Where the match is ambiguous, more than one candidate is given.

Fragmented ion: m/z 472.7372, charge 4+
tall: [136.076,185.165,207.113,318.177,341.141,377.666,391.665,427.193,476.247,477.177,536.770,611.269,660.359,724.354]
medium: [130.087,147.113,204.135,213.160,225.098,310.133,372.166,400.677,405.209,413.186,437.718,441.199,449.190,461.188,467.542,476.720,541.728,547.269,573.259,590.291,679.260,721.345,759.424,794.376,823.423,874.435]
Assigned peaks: {"y1": 147.11, "y5": 611.27, "y6": 724.35, "y7": 823.42, "y13 2+": 721.35, "b2": 213.16, "y1-NH3": 130.09, "y5-CH4SO": 547.27, "y6-CH4SO": 660.36, "y7-CH4SO": 759.42, "a2": 185.17, "int. AYH": 372.17, "imm Y": 136.08}
Proposed peptide: IVAYHESGHAVISEM(+15.99)TK
ID confidence: fairly high, 90%
Mods: oxidation on M15; Elemental formula: C82H130N22O27S; Monoisotopic mass: 1886.9196 Da; Matched intensity: 36%; Backbone bonds with an ion: 6 of 16; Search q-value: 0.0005; Protein's organism: Helicobacter pylori

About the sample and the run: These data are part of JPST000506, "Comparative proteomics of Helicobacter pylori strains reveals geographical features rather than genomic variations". Recorded for this sample: organism: Helicobacter pylori. The protease used was trypsin.